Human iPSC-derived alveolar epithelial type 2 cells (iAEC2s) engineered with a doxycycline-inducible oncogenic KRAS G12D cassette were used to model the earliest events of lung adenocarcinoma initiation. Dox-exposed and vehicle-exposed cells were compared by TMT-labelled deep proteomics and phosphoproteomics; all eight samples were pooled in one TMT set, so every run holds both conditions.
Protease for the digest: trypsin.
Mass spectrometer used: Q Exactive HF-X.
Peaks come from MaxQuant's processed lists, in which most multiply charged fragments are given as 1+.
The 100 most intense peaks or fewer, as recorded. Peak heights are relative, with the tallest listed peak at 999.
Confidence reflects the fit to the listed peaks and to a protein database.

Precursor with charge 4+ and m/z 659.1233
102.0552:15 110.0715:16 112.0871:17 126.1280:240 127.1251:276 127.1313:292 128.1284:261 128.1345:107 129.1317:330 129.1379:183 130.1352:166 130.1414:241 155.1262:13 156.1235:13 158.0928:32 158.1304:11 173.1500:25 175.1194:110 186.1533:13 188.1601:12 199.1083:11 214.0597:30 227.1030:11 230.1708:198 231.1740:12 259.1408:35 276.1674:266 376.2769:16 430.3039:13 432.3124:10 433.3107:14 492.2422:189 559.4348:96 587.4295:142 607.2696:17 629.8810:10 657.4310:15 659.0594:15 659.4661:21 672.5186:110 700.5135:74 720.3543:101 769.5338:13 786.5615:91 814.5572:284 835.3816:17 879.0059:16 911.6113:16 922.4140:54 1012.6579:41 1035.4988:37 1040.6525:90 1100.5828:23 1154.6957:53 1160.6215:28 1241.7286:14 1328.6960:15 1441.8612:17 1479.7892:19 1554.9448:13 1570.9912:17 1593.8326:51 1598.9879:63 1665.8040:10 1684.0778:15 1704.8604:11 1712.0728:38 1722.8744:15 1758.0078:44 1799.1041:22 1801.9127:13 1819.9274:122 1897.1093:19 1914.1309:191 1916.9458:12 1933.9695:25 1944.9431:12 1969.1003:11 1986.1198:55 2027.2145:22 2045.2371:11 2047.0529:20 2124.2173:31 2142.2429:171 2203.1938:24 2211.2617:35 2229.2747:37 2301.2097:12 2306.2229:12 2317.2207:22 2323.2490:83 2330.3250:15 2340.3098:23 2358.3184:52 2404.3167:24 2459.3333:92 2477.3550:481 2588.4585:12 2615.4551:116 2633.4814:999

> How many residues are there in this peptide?
Its length is 17 residues.

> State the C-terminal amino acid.
That is arginine (R).

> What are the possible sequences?
[TMT6plex]-K[TMT6plex]INPENSK[TMT6plex]LSDLDSETR - very high, 99%

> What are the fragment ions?
immonium E 102.06 | immonium R-NH3 112.09 | reporter ion 126.13 | reporter ion 127.13 | reporter ion 127.13 | reporter ion 128.13 | reporter ion 128.13 | reporter ion 129.13 | reporter ion 129.14 | reporter ion 130.14 | reporter ion 130.14 | y(1)-NH3 158.09 | y(1) 175.12 | int. PE-CO 199.11 | int. PE 227.10 | tag ion 230.17 | tag ion isotope 231.17 | y(2)-NH3 259.14 | y(2) 276.17 | y(4) 492.24 | a(1) 559.43 | b(1) 587.43 | y(5) 607.27 | a(2) 672.52 | b(2) 700.51 | y(6) 720.35 | a(3) 786.56 | b(3) 814.56 | y(7) 835.38 | b(4) 911.61 | y(8) 922.41 | a(5) 1012.66 | y(9) 1035.50 | b(5) 1040.65 | b(6) 1154.70 | b(7) 1241.73 | y(11) 1479.79 | a(8) 1570.99 | y(12) 1593.83 | b(8) 1598.99 | a(9) 1684.08 | y(13)-H2O 1704.86 | b(9) 1712.07 | y(13) 1722.87 | b(10) 1799.10 | y(14)-H2O 1801.91 | y(14) 1819.93 | b(11)-NH3 1897.11 | b(11) 1914.13 | y(15)-NH3 1916.95 | y(15) 1933.97 | b(12) 2027.21 | y(16) 2047.05 | b(13)-H2O 2124.22 | b(13) 2142.24 | b(14)-H2O 2211.26 | b(14) 2229.27 | a(15) 2330.33 | b(15)-H2O 2340.31 | b(15) 2358.32 | prec 2633.48

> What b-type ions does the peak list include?
b1, b2, b3, b4, b5, b6, b7, b8, b9, b10, b11, b12, b13, b14 and b15.

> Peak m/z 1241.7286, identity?
The annotation at m/z 1241.7286 is b(7), which stands for the first 7 residues (KINPENS), charge 1+.

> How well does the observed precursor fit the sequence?
Against the calculated m/z of 659.1233, the error is 0.0 ppm.